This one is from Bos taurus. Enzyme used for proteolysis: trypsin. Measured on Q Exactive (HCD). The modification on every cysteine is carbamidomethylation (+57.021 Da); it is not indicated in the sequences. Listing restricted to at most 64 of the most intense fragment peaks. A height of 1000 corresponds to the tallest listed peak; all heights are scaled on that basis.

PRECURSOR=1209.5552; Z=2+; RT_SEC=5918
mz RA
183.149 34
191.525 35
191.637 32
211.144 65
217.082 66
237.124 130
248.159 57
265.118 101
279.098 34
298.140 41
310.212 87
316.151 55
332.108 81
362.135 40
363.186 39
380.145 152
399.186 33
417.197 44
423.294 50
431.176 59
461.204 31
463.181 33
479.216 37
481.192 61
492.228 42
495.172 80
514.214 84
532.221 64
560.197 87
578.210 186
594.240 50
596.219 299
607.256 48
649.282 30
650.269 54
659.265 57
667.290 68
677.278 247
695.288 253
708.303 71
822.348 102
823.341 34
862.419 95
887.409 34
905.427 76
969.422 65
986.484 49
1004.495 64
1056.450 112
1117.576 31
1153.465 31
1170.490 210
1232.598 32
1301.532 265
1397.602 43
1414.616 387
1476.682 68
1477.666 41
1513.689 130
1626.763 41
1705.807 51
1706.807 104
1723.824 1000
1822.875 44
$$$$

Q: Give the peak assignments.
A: int. PL-CO 183.149 | int. PL 211.144 | int. DT 217.082 | a2 237.124 | y2 248.159 | b2 265.118 | int. YD 279.098 | int. TDV-H2O 298.140 | int. VPL 310.212 | int. TDV 316.151 | int. DTD 332.108 | b3-H2O 362.135 | y3 363.186 | b3 380.145 | int. PLVL 423.294 | int. DTDV 431.176 | b4-H2O 463.181 | b4 481.192 | y4 492.228 | int. YDTD 495.172 | b5-H2O 578.210 | b5 596.219 | y5 607.256 | a6 667.290 | b6-H2O 677.278 | b6 695.288 | y6 708.303 | y7 822.348 | y15^2 862.419 | b8-H2O 887.409 | b8 905.427 | y8 969.422 | b9-H2O 986.484 | b9 1004.495 | y9 1056.450 | b10 1117.576 | y10-NH3 1153.465 | y10 1170.490 | y11 1301.532 | y12-NH3 1397.602 | y12 1414.616 | y13 1513.689 | y14 1626.763 | y15-H2O 1705.807 | y15-NH3 1706.807 | y15 1723.824 | y16 1822.875

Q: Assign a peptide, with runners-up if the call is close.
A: TYDTDVPLVLMNSFNTDEDTK
Confidence: very high
Not ruled out: -

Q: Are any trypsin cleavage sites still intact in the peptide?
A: No missed sites.

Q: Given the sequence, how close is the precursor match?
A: theoretical_mz=1209.5545; error=+0.6 ppm.

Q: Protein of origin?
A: UTP--glucose-1-phosphate uridylyltransferase (UGP2, Q07130), residues 152 to 172.